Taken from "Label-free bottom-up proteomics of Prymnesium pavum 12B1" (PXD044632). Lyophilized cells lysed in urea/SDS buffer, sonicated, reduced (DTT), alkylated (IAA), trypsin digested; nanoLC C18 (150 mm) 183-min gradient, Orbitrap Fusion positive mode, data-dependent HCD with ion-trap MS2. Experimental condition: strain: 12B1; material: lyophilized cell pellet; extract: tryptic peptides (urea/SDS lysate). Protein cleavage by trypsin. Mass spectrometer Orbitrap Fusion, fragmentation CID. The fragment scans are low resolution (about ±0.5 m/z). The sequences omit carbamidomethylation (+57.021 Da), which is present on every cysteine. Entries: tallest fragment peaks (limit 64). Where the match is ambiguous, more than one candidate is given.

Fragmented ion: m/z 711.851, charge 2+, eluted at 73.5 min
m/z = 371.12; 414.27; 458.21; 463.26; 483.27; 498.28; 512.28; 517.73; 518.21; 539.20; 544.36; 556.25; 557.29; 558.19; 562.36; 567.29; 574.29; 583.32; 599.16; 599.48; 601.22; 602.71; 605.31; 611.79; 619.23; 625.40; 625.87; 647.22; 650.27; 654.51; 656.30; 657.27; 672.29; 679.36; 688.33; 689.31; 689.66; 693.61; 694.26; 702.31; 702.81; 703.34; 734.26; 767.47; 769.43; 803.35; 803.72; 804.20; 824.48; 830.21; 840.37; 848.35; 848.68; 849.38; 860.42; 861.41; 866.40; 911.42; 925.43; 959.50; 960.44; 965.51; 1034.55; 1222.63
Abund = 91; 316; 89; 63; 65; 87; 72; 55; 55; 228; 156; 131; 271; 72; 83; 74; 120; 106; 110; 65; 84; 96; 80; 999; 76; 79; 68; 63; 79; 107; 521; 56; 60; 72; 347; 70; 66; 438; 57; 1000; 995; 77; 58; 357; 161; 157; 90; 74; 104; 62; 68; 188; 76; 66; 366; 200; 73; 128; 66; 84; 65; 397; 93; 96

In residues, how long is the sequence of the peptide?
The peptide is 13 residues long.

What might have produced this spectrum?
VTPDVAALGTCYR - 99%

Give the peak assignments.
y3 498.28 | b5 512.28 | b6 583.32 | y4 599.16 | y11(2+) 611.79 | b7 654.51 | y5 656.30 | y5 M+1 657.27 | parent-18(2+) 702.81 | b8 767.47 | y6 769.43 | b9 824.48 | y7 840.37 | y8 911.42 | b10 925.43 | y11 1222.63

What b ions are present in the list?
b5, b6, b7, b8, b9 and b10.

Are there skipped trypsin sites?
Missed cleavages: none.

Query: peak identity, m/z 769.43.
m/z 769.43 is labelled y6, which refers to the last 6 residues (LGTCYR), charge 1+.

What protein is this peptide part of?
Peptidase S53 domain-containing protein (AB1Y20_021266, A0AB34JK48), residues 415 to 427.